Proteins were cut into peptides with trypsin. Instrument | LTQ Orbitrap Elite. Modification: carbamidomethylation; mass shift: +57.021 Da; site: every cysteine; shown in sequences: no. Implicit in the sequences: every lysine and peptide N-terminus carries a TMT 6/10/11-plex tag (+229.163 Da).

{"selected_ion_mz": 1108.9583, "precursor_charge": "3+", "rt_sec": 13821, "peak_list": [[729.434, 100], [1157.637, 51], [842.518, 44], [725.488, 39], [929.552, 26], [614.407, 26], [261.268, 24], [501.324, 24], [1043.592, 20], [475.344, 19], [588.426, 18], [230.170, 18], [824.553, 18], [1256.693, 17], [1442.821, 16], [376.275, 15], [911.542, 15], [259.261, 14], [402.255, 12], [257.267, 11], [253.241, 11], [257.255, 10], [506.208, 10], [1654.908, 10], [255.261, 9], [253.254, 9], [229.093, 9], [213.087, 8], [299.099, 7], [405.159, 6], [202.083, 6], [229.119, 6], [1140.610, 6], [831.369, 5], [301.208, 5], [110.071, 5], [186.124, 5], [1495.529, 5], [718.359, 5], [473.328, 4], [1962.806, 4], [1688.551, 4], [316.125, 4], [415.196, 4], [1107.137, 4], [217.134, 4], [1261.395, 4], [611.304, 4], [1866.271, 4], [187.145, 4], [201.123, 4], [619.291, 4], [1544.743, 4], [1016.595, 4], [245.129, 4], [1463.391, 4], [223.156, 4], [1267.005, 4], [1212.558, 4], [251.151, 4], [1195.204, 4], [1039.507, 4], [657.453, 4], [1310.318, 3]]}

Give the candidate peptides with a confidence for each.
{"ATVLDLSNNVISTLPDPFCTLVHLVK": 0.99}

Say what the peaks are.
110.071 (immonium H), 201.123 (internal TV), 202.083 (internal SN), 213.087 (internal PD), 217.134 (internal PF-CO), 223.156 (internal HL-CO), 229.093 (internal NN), 229.119 (internal LD), 230.170 (cleaved tag), 245.129 (internal PF), 251.151 (internal HL), 301.208 (b1+), 316.125 (internal SNN), 376.275 (y1+), 402.255 (b2+), 405.159 (internal PFC), 415.196 (internal SNNV), 473.328 (a3+), 475.344 (y2+), 501.324 (b3+), 506.208 (internal PFCT), 588.426 (y3+), 614.407 (b4+), 619.291 (internal PFCTL), 718.359 (internal PFCTLV), 725.488 (y4+), 729.434 (b5+), 824.553 (y5+), 842.518 (b6+), 911.542 (b7-H2O+), 929.552 (b7+), 1043.592 (b8+), 1140.610 (b9-NH3+), 1157.637 (b9+), 1256.693 (b10+), 1654.908 (y12+)

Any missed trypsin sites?
Missed sites: 0.

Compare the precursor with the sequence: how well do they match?
The theoretical value, m/z 1108.9596, yields a relative error of -1.1 ppm.